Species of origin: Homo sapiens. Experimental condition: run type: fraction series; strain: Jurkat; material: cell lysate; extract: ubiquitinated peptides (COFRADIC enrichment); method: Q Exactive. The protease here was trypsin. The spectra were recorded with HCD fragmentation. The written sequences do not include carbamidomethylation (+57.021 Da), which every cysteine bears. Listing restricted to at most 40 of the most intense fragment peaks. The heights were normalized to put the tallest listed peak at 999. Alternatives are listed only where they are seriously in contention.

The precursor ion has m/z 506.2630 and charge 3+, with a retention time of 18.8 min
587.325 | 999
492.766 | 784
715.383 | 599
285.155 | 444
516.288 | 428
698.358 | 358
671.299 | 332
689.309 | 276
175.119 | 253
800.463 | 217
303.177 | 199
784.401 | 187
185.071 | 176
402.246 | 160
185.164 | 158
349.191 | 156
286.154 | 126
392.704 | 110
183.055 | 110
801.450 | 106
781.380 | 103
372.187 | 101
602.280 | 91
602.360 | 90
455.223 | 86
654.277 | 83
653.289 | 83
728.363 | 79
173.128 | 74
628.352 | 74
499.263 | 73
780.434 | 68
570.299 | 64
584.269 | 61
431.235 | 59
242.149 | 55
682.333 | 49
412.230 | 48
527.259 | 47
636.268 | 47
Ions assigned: {"y_1": 175.119, "y_2": 303.177, "y_3": 402.246, "y_4": 516.288, "y_5": 587.325, "y_6": 715.383, "b_2": 285.155, "b_3": 372.187, "b_5": 602.280, "b_6": 689.309, "y_2-NH3": 286.154, "y_4-NH3": 499.263, "y_5-NH3": 570.299, "y_6-NH3": 698.358, "b_4-H2O": 455.223, "b_5-H2O": 584.269, "b_6-H2O": 671.299, "internal-LQ": 242.149}
Sequence: (+42.01)-NKSTESLQANVQR (confidence 0.99)
PTMs: acetylation on the N-terminus
Monoisotopic mass: 1515.7641 Da
Bonds covered: 10 of 12
Species: Homo sapiens
Observed mass: 1515.767 Da